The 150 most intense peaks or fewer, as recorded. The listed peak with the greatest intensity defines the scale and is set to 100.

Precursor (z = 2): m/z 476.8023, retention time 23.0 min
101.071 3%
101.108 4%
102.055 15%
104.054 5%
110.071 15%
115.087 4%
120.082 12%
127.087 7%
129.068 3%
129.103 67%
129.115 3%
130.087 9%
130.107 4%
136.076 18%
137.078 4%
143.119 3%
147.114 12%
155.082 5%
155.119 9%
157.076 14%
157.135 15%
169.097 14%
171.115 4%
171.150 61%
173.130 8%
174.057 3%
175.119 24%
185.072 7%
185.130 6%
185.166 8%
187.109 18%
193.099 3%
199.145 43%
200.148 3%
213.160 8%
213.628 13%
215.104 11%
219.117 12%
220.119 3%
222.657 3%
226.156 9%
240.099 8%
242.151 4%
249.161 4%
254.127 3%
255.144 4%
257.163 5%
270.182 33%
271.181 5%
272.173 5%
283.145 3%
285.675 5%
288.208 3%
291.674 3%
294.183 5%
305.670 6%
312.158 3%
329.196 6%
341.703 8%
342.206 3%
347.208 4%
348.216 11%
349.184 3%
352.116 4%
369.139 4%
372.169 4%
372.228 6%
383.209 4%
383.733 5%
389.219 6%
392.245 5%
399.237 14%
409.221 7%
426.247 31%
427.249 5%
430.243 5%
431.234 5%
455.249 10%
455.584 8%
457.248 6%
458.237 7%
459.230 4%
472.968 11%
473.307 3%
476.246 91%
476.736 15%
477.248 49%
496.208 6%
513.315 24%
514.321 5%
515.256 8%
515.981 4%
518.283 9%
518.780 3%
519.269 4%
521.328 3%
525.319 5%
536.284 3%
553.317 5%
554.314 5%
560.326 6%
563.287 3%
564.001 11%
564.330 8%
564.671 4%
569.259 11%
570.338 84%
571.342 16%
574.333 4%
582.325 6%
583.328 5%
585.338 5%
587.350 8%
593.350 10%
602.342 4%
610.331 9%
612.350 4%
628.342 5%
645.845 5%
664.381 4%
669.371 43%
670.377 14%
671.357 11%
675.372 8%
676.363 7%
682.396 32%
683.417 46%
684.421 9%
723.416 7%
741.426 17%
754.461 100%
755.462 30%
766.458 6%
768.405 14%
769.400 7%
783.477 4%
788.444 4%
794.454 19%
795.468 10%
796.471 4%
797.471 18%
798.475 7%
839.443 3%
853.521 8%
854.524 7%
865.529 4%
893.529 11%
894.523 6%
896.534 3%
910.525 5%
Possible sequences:
1) VVAIGPGALR, probability 0.99
Chemical formula: C43H77N13O11
Calculated monoisotopic mass: 951.5866 Da
Error: +3.7 ppm
Intensity explained: 32%
Neutral mass: 951.590 Da
Stretches of unproven order: P6-A8
Peaks accounted for: 129.115: immonium R; 171.150: a2; 175.119: y1; 199.145: b2; 200.148: b2 13C; 242.151: internal AIG; 257.163: y5++; 270.182: b3; 271.181: y2-NH3; 285.675: y6++; 288.208: y2; 399.237: y4-NH3; 513.315: y5; 514.321: y5 13C; 553.317: y6-NH3; 570.338: y6; 571.342: y6 13C; 683.417: y7; 684.421: y7 13C; 754.461: y8; 755.462: y8 13C; 853.521: y9; 854.524: y9 13C

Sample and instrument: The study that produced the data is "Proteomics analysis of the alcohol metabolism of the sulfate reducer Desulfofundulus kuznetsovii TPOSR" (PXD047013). The sample was prepared from Desulfofundulus sp. TPOSR. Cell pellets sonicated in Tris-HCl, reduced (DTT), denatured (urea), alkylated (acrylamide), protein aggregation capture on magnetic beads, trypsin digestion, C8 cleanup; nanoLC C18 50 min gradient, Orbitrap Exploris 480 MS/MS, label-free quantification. Peptides were produced with trypsin as the protease. Which instrument and fragmentation? Orbitrap Exploris 480 and HCD.